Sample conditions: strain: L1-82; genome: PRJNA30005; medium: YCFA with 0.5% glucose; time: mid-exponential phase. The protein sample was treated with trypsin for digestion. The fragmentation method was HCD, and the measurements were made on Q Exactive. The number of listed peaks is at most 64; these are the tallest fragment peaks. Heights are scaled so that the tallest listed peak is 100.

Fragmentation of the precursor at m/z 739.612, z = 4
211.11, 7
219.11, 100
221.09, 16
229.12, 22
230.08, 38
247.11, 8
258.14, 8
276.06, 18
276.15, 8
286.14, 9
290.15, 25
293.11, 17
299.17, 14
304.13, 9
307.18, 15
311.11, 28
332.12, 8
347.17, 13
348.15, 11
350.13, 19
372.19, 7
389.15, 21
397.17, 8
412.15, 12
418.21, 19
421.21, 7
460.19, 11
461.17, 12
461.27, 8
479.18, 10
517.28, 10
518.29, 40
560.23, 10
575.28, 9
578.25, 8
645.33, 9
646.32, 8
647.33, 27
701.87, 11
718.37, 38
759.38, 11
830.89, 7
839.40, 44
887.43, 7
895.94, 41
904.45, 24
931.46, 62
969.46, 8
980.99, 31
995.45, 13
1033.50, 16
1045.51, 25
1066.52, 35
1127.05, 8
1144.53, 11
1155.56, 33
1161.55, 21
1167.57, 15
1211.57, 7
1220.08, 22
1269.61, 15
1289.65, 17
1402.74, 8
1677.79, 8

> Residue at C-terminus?
K, lysine.

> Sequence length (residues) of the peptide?
26 residues.

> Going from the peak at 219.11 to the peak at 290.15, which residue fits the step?
Gap: 71.04 | Match: alanine (A) | Residue mass: 71.04

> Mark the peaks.
276.15 is y2, 461.27 is y4, 518.29 is y5, 647.33 is y6, 718.37 is y7, 904.45 is y8, 1033.50 is y9, 1161.55 is y10, 1289.65 is y11, 645.33 is y11++, 1402.74 is y12, 701.87 is y12++, 759.38 is y13++, 1677.79 is y14, 839.40 is y14++, 895.94 is y15++, 931.46 is y16++, 980.99 is y17++, 1045.51 is y18++, 1127.05 is y19++, 1155.56 is y20++, 1220.08 is y21++, 1269.61 is y22++, 219.11 is b2, 290.15 is b3, 418.21 is b4, 517.28 is b5, 646.32 is b6, 995.45 is b9, 258.14 is y2-H2O, 887.43 is y8-NH3, 1144.53 is y10-NH3, 830.89 is y14-NH3++, 1211.57 is y21-NH3++, 211.11 is int VE-H2O, 221.09 is int GY, 229.12 is int VE, 276.06 is int C[Carbamidomethyl]D, 286.14 is int VEG, 293.11 is int YE, 299.17 is int AQV, 332.12 is int EGY-H2O, 347.17 is int FAQ, 350.13 is int EGY, 372.19 is int EGGK, 389.15 is int LC[Carbamidomethyl]D, 460.19 is int ALC[Carbamidomethyl]D, 479.18 is int EGYE

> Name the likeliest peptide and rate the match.
AFAQVEGYEVALC[Carbamidomethyl]DIKQEWAEGGKEK
Posterior probability: 99%

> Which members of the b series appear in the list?
b2, b3, b4, b5, b6 and b9.

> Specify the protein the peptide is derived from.
3-hydroxybutyryl-CoA dehydrogenase (hbd, A0AAQ2UA55), residues 18 to 43; the same sequence is also encoded elsewhere (other genes: 1).

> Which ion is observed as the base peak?
mz=219.11; ion=b2; description=the first 2 residues (AF), charge 1+